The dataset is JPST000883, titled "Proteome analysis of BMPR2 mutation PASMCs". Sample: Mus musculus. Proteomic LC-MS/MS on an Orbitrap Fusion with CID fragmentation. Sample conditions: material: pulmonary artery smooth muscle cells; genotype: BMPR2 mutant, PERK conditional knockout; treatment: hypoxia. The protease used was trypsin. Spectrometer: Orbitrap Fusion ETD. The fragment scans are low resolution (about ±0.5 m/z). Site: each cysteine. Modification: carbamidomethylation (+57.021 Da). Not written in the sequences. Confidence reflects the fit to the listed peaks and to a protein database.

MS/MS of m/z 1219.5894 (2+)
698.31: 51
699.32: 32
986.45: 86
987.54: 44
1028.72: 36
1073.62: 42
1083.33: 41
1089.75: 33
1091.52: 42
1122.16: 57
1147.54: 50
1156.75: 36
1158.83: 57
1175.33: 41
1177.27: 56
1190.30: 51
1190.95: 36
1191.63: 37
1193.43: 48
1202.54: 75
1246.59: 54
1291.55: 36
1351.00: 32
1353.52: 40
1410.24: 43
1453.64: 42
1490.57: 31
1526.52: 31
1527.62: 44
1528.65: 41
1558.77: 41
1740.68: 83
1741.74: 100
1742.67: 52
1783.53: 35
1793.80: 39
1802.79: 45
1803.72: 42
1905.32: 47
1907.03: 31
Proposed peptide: IYNYTPDMKREDVDYIFQK
How sure: toss-up, 60%
Peak identities: 698.31 y5, 1156.75 y9, 1526.52 b12, 1740.68 b14, 1741.74 b14 M+1